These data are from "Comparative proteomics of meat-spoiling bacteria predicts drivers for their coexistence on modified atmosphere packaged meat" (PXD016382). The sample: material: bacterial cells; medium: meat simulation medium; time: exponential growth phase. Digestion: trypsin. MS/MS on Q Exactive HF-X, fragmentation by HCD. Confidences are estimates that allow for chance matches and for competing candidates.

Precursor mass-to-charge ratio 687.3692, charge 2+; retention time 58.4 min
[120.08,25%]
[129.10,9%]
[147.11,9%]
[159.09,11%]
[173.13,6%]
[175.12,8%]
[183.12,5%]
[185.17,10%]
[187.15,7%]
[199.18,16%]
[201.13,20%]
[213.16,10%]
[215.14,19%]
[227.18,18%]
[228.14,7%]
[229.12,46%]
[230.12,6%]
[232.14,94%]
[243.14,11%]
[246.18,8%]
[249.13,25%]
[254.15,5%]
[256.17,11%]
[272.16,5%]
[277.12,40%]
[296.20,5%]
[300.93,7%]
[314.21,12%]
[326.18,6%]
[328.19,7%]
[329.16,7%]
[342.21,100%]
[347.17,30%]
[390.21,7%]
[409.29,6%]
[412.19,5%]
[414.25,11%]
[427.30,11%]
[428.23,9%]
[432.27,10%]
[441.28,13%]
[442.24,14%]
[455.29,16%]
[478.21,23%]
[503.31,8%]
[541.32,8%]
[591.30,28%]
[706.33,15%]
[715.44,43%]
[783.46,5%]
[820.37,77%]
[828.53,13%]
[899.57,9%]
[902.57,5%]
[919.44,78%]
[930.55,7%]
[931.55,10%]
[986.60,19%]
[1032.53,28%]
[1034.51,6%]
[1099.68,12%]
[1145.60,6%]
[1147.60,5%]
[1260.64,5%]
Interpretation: LDLLVNDIMN(deam)GR (near certain)
Modifications: deamidation on N10
Elemental formula: C58H100N16O20S
Calculated mass: 1372.7021 Da
Precursor mass error: +15.9 ppm
Bond coverage: 11 of 11
Precursor neutral mass: 1372.724 Da
Residues whose order the peaks leave open: none
Fragment assignments:
mz,ion
342.21,b3
232.14,y2
919.44,y8
820.37,y7
229.12,b2
347.17,y3
1032.53,y9
591.30,y5
478.21,y4
201.13,a2
227.18,int(LL)
455.29,b4
199.18,int(LL-CO)
706.33,y6
441.28,int(DLLV)
314.21,a3
427.30,a4
213.16,int(LV)
185.17,int(LV-CO)
175.12,y1
329.16,y3-H2O
1145.60,y10
1260.64,y11